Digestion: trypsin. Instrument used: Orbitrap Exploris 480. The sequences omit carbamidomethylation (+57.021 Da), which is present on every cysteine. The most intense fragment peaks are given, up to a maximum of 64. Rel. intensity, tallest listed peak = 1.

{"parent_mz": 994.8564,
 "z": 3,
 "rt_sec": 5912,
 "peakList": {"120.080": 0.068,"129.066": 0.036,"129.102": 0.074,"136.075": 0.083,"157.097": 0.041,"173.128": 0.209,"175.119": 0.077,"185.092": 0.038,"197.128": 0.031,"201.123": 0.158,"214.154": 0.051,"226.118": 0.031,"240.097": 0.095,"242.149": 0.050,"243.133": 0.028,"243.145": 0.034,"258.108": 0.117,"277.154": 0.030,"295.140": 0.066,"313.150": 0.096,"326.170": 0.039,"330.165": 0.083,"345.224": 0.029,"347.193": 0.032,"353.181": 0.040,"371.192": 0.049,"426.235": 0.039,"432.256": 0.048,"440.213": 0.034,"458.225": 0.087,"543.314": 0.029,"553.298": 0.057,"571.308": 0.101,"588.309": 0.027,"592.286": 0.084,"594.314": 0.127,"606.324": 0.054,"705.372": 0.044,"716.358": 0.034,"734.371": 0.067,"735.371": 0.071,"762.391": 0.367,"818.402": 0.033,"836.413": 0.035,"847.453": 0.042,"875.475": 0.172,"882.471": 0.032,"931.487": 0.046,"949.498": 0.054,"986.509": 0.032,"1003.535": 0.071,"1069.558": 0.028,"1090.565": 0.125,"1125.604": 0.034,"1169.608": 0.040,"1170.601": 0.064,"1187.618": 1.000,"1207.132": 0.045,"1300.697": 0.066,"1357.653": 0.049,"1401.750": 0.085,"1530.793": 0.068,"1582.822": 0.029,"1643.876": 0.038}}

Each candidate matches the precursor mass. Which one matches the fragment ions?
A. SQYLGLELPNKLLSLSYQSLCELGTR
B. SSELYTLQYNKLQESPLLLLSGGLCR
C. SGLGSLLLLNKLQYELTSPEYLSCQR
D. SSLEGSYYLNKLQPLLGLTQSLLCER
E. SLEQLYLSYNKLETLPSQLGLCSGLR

Answer: E
Ion matches (b and y): 1 for A, 3 for B, 1 for C, 2 for D and 21 for E.

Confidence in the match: confident, 99%
Peak identities: y1 at 175.119; y3 at 345.224; y4 at 432.256; y5 at 592.286; y6 at 705.372; y7 at 762.391; y8 at 875.475; y9 at 1003.535; y10 at 1090.565; y11 at 1187.618; y11++ at 594.314; y12 at 1300.697; y13 at 1401.750; y14 at 1530.793; y15 at 1643.876; b2 at 201.123; b3 at 330.165; b4 at 458.225; b5 at 571.308; b6 at 734.371; b7 at 847.453; y9-NH3 at 986.509; y11-H2O at 1169.608; y11-NH3 at 1170.601; b4-H2O at 440.213; b5-H2O at 553.298; b6-H2O at 716.358; a2 at 173.128; a5 at 543.314; PS-CO internal at 157.097; PS internal at 185.092; QL-CO internal at 214.154; EQ-H2O internal at 240.097; QL internal at 242.149; LE internal at 243.133; NK internal at 243.145; EQ internal at 258.108; LY internal at 277.154; PSQ-H2O internal at 295.140; PSQ internal at 313.150; LEQ-H2O internal at 353.181; LEQ internal at 371.192; LPSQ internal at 426.235; Y immonium at 136.075